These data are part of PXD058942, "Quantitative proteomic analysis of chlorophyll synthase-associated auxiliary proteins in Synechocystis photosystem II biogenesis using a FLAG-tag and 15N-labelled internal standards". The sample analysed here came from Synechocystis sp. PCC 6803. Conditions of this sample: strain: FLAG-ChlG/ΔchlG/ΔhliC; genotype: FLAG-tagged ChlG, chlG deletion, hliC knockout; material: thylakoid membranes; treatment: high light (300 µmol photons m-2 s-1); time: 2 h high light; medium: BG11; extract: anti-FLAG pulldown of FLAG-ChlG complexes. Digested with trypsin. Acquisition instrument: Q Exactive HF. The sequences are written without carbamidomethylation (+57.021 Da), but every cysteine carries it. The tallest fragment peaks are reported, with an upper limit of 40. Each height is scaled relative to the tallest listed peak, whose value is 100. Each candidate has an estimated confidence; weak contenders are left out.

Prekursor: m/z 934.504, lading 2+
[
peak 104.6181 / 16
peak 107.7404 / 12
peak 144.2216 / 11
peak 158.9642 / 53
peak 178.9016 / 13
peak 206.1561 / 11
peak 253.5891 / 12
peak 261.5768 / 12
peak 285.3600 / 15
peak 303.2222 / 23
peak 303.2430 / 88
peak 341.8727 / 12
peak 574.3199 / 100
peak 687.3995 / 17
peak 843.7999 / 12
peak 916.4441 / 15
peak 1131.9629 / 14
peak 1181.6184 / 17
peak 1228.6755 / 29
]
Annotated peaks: 574.3199 (y6+), 1228.6755 (y12+), 687.3995 (y7+), 1181.6184 (b11+)
Candidate: LPDSQVGLEIEIPATASK (confidence 60%)
Observed mass: 1866.993 Da